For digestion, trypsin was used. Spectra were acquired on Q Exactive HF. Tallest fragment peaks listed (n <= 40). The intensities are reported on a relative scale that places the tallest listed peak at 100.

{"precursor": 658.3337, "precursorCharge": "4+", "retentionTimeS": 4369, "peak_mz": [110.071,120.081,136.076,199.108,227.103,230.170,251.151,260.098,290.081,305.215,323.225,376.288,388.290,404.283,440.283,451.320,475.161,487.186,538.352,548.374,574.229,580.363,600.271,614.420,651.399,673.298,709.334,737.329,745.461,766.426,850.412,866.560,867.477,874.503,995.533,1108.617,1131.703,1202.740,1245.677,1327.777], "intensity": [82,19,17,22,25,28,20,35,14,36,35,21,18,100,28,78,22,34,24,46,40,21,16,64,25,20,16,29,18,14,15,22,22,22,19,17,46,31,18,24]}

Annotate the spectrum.
451.32 y1 +K(tmtpro) | 580.36 y2 +E | 651.40 y3 +A | 766.43 y4 +D | 867.48 y5 +T | 995.53 y6 +Q | 1108.62 y7 +L | 1245.68 y8 +H | 574.23 b5 | 673.30 b6 +V | 475.16 internal C(cam)EGQ | 487.19 internal PEME | 600.27 internal PEMEI | 737.33 internal PEMEIH | 110.07 H immonium | 305.22 tag ion

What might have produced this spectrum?
VC(cam)EGQVLPEMEIHLQTDAEK(tmtpro), 99%

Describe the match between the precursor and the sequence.
The theoretical value, m/z 658.3336, yields a relative error of +0.2 ppm.